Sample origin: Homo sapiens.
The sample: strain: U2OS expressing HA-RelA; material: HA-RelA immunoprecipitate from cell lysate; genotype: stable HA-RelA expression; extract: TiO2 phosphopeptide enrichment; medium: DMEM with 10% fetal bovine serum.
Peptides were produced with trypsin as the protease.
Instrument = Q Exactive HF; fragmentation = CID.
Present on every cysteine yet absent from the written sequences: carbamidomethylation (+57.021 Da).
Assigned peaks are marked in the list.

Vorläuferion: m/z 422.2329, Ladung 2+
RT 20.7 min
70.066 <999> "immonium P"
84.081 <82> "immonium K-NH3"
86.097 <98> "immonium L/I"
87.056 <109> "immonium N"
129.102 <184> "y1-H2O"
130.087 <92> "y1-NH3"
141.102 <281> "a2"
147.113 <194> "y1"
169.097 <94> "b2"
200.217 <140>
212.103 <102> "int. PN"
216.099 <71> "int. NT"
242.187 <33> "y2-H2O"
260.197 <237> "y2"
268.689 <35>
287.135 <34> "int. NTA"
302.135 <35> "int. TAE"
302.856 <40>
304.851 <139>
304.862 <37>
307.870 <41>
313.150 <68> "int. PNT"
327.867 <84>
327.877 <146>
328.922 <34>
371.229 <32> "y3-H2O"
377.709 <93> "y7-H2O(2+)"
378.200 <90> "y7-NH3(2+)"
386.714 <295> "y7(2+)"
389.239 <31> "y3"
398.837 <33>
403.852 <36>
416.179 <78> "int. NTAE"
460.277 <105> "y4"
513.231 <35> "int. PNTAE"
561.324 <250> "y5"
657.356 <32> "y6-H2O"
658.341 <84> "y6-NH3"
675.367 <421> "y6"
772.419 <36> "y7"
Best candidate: APNTAELK
How sure: firm
Modifications: none
Elemental formula: C36H62N10O13
Calculated mass: 842.4498 Da
Intensity explained: 85%
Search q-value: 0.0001
From protein: Transcription factor p65 (RELA, Q04206)
Observed mass: 842.451 Da
Order not shown by the fragments: none